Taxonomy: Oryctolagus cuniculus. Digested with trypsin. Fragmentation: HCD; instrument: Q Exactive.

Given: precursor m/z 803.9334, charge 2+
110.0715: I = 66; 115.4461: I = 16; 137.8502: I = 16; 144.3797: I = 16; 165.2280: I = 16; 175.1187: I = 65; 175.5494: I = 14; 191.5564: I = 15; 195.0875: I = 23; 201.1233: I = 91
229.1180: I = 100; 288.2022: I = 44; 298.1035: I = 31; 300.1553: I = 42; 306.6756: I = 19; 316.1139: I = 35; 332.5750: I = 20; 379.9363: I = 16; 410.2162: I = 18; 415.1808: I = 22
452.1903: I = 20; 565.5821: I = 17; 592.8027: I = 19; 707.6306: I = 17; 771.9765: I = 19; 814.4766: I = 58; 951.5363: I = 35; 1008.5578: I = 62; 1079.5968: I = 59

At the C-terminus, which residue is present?
R, arginine.

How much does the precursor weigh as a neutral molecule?
1605.852 Da [(m/z − 1.00728) × 2].

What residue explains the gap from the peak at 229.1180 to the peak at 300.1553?
The step is 71.0373; alanine (A) has residue mass 71.0371 and matches it.

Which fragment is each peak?
175.1187 (y1 +R) | 288.2022 (y2 +I) | 814.4766 (y7) | 951.5363 (y8 +H) | 1008.5578 (y9 +G) | 1079.5968 (y10 +A) | 229.1180 (b2 +VE) | 300.1553 (b3 +A) | 415.1808 (b4 +D) | 201.1233 (a2) | 195.0875 (GH internal) | 298.1035 (EAD-H2O internal) | 316.1139 (EAD internal) | 452.1903 (HGQE internal) | 110.0715 (immonium H)

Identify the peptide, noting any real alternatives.
VEADLAGHGQEVLIR
Confidence in the match: 0.85
Not ruled out: VEADIAGHGQEVLIR [0.15]

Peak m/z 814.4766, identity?
The peak at m/z 814.4766 comes from y7, that is, the last 7 residues (GQEVLIR), charge 1+.

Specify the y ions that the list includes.
y1, y2, y7, y8, y9 and y10.

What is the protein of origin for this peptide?
Myoglobin (MB, P02170), residues 18 to 32 (shared; other genes: 1).

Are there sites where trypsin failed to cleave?
Count: 0.